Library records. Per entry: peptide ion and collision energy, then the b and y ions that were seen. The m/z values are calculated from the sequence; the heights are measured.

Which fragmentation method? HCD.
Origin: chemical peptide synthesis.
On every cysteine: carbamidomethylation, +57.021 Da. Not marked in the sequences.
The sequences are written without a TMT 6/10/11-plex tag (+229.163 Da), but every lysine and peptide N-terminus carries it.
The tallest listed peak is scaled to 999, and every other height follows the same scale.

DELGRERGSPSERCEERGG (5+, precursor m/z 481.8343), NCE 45
133.0608 150 y2
289.1619 230 y3
345.1971 999 b1
354.1425 20 y6++
362.5349 70 b7+++
381.5420 60 b8+++
392.8402 30 y10+++
400.7268 80 b5++
410.5527 90 b9+++
418.2045 370 y4
432.1931 160 y7++
442.9036 20 b10+++
465.2481 40 b6++
471.9143 60 b11+++
474.2397 679 b2
492.8918 40 y13+++
496.7144 50 y8++
514.9285 80 b12+++
535.9060 30 y14+++
540.2303 220 y9++
547.2471 180 y5
571.8094 20 b8++
587.3238 40 b3
588.7567 190 y10++
620.3058 10 b14+++
632.2728 30 y11++
644.3453 30 b4
660.7835 60 y12++
706.3342 10 b16+++
707.2777 140 y6
771.8891 10 b12++
803.3553 10 y14++

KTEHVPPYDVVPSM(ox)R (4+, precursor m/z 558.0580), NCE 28
175.1190 40 y1
253.6232 190 y4++
303.1574 40 y5++
318.8640 20 b4+++
351.8867 40 b5+++
384.2377 90 b6+++
409.1864 30 y3
409.2628 40 b3++
470.9430 20 b8+++
477.7923 420 b4++
506.2391 819 y4
509.2853 659 b9+++
527.3265 999 b5++
540.2631 20 y9++
542.3082 300 b10+++
575.3309 20 b11+++
575.8528 40 b6++
588.7896 300 y10++
605.3076 100 y5
704.3760 50 y6
705.9109 30 b8++
763.4244 470 b9++
812.9586 230 b10++
819.4029 50 y7
862.4928 30 b11++
954.5773 20 b4
1053.6458 60 b5
1079.5190 20 y9

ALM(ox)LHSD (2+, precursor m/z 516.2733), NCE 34
134.0448 36 y1
221.0768 193 y2
301.2073 84 b1
358.1357 505 y3
406.2385 831 b5++
414.2914 325 b2
449.7545 470 b6++
471.2198 36 y4
561.3268 963 b3
674.4108 999 b4
811.4698 48 b5